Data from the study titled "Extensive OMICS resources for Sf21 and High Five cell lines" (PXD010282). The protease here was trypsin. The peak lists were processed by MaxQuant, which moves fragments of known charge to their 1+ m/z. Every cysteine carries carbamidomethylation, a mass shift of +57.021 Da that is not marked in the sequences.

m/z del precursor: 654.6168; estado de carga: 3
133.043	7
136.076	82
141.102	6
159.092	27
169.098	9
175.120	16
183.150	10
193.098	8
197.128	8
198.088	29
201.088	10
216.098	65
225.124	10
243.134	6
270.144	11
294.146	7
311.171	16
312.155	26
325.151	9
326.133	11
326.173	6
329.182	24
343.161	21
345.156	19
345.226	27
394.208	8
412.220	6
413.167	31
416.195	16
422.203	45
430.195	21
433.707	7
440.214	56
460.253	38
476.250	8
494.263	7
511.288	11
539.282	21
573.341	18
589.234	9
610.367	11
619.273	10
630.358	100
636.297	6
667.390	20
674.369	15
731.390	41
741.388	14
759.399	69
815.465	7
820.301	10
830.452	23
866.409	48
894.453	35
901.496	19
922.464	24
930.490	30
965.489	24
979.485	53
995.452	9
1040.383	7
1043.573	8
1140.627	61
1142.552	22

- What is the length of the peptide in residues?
  Its length is 17 residues.

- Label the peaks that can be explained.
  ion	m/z
y6	630.36
imm(Y)	136.08
y7	759.40
y9	979.49
y4	460.25
y3	345.23
y8	922.46
y10	1142.55
y5	573.34
y1	175.12
y7-H2O	741.39
b7	820.30
b5	589.23
imm(C(cam))	133.04
b9	1040.38

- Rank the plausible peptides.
  ADIECACYGYEGIDAVR - 99%